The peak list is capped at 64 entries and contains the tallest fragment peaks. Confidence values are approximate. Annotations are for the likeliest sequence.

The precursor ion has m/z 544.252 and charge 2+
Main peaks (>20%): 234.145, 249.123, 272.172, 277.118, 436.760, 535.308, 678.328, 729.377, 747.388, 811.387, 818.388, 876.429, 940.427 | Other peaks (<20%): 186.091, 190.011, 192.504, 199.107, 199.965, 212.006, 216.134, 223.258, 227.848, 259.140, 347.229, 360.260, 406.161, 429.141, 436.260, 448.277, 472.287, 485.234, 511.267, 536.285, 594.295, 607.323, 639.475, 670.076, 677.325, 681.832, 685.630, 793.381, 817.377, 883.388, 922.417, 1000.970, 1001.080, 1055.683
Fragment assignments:
y_2 234.145
y_3 347.229
y_4 448.277
y_5 535.308
y_7 811.387
y_8 940.427
b_2 277.118
b_3 406.161
y_2-H2O 216.134
y_7-CH4SO 747.388
y_7-H2O 793.381
y_8-CH4SO 876.429
y_8-H2O 922.417
a_2 249.123
Best match: FEEM(ox)STLSK
Confidence in the match: 0.99
Formula: C46H74N10O18S | Intensity explained: 49% | Backbone bonds with an ion: 7 of 8 | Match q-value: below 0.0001 | Protein's organism: Chlorobaculum tepidum | Neutral mass: 1086.489 Da

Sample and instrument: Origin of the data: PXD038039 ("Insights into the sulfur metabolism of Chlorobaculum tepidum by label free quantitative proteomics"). Sample: Chlorobaculum tepidum TLS. Experimental condition: material: whole cell lysate; time: 20 hours post incubation. Protease: trypsin. The technique used to fragment the peptides was HCD.